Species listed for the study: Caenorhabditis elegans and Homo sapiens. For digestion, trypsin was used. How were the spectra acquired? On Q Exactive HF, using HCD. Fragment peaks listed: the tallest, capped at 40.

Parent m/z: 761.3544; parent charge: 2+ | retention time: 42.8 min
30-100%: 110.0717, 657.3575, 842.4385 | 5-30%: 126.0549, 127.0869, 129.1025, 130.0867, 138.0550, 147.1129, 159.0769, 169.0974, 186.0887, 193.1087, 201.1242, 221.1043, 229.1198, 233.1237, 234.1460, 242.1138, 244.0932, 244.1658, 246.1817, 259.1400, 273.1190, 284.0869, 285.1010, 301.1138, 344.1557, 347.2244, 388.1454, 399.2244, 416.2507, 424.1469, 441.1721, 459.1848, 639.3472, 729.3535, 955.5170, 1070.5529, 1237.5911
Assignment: HM(+15.99)FASSNNEELVK (prob. 0.90)
Modified residues: oxidation on M2
Elemental formula: C64H100N18O23S
Theoretical neutral mass: 1520.6929 Da
Bond coverage: 3 of 12
Protein: Endocytosis protein RME-8 (rme-8, G5ED36)
Position in protein: 183-195
Species: Caenorhabditis elegans
Precursor neutral mass: 1520.694 Da
Residues the ladder does not order: H1-M2, F3-L11
Peak labels: 147.1129 = y1, 246.1817 = y2, 1237.5911 = y11, 285.1010 = b2, 129.1025 = y1-H2O, 130.0867 = y1-NH3, 221.1043 = b2-CH4SO, 729.3535 = precursor-CH4SO^2+, 110.0717 = imm H